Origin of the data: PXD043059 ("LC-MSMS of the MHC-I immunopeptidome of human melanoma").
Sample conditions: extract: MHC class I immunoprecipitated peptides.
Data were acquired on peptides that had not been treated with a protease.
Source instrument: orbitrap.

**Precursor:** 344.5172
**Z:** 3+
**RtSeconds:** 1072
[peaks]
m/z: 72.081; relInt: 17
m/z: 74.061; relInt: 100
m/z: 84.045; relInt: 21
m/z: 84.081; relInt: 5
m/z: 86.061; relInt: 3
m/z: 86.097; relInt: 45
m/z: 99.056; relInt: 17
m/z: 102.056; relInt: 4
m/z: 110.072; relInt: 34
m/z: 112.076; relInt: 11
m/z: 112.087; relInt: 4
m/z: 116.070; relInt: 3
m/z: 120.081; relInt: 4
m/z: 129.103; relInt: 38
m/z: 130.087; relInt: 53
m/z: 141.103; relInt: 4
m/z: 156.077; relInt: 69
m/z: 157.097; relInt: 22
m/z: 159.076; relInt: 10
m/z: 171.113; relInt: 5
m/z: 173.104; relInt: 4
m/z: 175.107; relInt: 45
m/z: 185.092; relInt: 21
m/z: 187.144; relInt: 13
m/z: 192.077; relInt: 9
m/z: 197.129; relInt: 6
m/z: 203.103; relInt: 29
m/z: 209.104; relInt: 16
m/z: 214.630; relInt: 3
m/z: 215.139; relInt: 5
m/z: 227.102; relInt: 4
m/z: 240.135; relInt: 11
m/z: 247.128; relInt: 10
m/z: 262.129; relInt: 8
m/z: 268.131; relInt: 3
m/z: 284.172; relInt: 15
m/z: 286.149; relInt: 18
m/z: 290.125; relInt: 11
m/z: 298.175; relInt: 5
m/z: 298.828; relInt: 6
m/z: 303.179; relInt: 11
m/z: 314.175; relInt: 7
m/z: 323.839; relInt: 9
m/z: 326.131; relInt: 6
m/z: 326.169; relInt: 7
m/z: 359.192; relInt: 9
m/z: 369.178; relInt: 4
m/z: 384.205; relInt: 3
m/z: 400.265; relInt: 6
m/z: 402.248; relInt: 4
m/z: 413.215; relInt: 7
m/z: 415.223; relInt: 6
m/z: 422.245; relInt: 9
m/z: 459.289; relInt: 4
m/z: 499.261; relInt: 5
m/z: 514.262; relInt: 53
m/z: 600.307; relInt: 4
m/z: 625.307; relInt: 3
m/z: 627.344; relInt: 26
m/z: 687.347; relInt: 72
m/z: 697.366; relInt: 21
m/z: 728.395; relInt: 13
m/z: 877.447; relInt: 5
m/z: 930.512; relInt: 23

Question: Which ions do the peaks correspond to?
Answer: 156.08: y1, 284.17: y2, 413.22: y3, 514.26: y4, 627.34: y5, 314.18: y5²⁺, 728.40: y6, 415.22: y7²⁺, 203.10: b2, 185.09: b2-H2O, 74.06: a1, 175.11: a2, 187.14: int TI-CO, 197.13: int TI-H2O, 215.14: int TI, 359.19: int TEK, 84.05: imm(E-H2O), 84.08: imm(K-NH3), 86.10: imm(L/I), 102.06: imm(E), 110.07: imm(H)

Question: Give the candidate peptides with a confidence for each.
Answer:
- TTTTITEKH | 0.99

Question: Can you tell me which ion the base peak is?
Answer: The signal at m/z 74.061 is annotated a1: the first residue (T), charge 1+, minus CO.

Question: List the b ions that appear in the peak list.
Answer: b2.

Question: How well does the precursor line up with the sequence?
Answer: Theory gives m/z 344.5171; the error is then +0.3 ppm.